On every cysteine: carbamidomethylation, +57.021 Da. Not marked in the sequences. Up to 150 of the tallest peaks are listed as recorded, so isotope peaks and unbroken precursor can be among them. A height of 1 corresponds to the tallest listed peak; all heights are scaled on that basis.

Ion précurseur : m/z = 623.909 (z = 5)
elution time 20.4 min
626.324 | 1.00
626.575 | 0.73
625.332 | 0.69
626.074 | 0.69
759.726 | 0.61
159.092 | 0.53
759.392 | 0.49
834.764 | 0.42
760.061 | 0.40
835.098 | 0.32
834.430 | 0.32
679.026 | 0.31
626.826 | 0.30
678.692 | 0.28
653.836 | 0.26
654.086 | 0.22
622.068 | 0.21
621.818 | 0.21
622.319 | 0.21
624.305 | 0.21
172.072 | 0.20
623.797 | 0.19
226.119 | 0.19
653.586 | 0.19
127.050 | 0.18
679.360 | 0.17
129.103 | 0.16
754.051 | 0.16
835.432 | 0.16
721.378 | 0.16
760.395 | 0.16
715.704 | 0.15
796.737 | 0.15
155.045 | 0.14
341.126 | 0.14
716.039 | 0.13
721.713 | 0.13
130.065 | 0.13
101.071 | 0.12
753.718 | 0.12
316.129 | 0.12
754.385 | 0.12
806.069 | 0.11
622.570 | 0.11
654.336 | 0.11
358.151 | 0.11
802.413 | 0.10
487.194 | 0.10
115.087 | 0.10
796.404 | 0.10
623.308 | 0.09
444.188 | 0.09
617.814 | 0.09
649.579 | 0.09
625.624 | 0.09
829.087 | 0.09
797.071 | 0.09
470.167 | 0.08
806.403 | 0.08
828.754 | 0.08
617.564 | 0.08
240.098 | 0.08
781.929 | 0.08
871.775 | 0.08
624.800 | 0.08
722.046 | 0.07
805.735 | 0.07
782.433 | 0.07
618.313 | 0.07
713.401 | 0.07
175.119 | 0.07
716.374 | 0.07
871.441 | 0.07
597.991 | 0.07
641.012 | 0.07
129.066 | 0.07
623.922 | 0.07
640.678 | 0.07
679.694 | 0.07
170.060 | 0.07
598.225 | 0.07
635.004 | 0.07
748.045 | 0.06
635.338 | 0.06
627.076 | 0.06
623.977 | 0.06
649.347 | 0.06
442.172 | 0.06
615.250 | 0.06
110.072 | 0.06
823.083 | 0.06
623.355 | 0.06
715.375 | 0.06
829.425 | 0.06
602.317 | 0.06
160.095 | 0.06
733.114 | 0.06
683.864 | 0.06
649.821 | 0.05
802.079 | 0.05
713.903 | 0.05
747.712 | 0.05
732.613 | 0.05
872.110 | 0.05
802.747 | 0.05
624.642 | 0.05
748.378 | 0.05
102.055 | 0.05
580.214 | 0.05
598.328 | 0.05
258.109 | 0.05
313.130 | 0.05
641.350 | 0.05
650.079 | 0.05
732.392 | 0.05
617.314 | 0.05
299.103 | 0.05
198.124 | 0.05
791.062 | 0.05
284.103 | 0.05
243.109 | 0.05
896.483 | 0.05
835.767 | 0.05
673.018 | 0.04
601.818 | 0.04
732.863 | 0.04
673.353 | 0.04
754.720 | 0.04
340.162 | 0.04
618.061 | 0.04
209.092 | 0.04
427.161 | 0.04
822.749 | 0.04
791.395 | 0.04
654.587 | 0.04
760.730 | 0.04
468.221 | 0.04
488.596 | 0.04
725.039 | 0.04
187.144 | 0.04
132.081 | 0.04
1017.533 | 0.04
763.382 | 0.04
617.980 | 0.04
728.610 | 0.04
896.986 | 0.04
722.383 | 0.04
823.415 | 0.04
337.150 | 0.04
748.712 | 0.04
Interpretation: GNWEQPQNQNQTQHKQRPQATAEQIR
Probability correct: 99%
Chemical formula: C129H203N47O44 | Calculated mass: 3114.5092 Da | Protein: Ubiquitin-associated protein 2-like (UBAP2L, Q14157) | Organism: Homo sapiens | Observed mass: 3114.509 Da | Residues the ladder does not order: G1-N2, T12-Q13, Q16-I25
Assignments:
immonium Q: 101.071
immonium E: 102.055
immonium H: 110.072
b2-NH3: 155.045
immonium W: 159.092
immonium W M+1: 160.095
b2: 172.072
y1: 175.119
int PQN: 340.162
b3-NH3: 341.126
b3: 358.151
int WEQ: 444.188
int QPQN: 468.221
b4-NH3: 470.167
b4: 487.194
y15+++: 597.991
b5-NH3: 598.225
y15+++ M+1: 598.328
b5: 615.250
y16+++: 640.678
y16+++ M+1: 641.012
y16+++ M+2: 641.350
y11++: 649.347
y17+++: 678.692
y17+++ M+1: 679.026
y17+++ M+2: 679.360
y17+++ M+3: 679.694
y12++: 713.401
y12++ M+1: 713.903
y18+++: 721.378
y18+++ M+1: 721.713
y18+++ M+2: 722.046
y18+++ M+3: 722.383
y19+++: 759.392
y19+++ M+1: 759.726
y19+++ M+2: 760.061
y19+++ M+3: 760.395
y13++: 781.929
y13++ M+1: 782.433
y20+++: 802.079
y20+++ M+1: 802.413
y20+++ M+2: 802.747
y21+++: 834.430
y21+++ M+1: 834.764
y21+++ M+2: 835.098
y21+++ M+3: 835.432
y15++: 896.483
y15++ M+1: 896.986
y17++: 1017.533

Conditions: organism=Homo sapiens. Recorded for this sample: strain: K562; material: cytoplasmic fraction; extract: total protein; method: nanoLC-MS/MS Q Exactive Plus, data-dependent. For digestion, trypsin was used. Tandem mass spectra were obtained by HCD.